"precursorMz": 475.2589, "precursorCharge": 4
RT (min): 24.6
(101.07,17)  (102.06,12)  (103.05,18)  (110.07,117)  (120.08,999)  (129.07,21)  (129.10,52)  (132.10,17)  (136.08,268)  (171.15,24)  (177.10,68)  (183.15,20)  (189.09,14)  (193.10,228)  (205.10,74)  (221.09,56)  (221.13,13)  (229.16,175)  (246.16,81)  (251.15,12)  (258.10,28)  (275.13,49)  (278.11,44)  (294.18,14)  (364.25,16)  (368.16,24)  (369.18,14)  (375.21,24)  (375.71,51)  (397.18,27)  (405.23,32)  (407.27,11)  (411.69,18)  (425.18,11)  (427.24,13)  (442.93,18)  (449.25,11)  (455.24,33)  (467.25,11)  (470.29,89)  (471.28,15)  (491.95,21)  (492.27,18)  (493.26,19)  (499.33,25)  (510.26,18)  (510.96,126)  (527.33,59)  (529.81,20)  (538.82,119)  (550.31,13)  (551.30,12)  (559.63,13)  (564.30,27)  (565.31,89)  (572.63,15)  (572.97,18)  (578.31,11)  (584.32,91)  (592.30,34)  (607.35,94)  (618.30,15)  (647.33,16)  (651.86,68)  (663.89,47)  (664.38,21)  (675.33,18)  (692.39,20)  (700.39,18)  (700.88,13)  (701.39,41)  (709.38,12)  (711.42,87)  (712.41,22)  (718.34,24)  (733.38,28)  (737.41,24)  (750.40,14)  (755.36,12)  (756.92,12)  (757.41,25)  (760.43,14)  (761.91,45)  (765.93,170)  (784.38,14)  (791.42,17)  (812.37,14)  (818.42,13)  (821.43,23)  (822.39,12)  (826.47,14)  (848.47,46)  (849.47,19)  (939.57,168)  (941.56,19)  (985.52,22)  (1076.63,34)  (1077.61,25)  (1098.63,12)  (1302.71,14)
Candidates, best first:
* FGYGFIHHPDRLTKPL (0.99)
Molecular formula: C91H132N24O21; Theoretical neutral mass: 1896.9999 Da; Precursor mass error: +3.5 ppm; Cleavages seen: 11 of 15; Measured neutral mass: 1897.006 Da; Order not shown by the fragments: P9-D10, R11-K14
Matched peaks:
110.07,Imm-H
120.08,Imm-F
132.10,y1
136.08,Imm-Y
177.10,a2
193.10,internal-GY-CO
205.10,b2
221.09,internal-GY
229.16,y2
251.15,internal-IH
275.13,internal-HH
278.11,internal-GYG
364.25,y6^2
368.16,b3
405.23,y10^3
425.18,b4
442.93,y11^3
455.24,internal-GFIH
470.29,y8^2
491.95,y12^3
510.96,y13^3
538.82,y9^2
565.31,y14^3
584.32,y15^3
607.35,y10^2
663.89,y11^2
711.42,internal-PDRLTK
765.93,y13^2
822.39,b7
939.57,y8
1076.63,y9

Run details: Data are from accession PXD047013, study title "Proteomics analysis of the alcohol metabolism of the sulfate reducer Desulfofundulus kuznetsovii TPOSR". Sample: Desulfofundulus sp. TPOSR. Sample conditions: strain: TPOSR (DSM 110707); genome: GCF_011393055.1; material: cells; treatment: lactate (20 mM) as electron donor; time: mid-exponential phase. The proteins had been digested by trypsin. Note that the data were acquired on Orbitrap Exploris 480 with HCD fragmentation.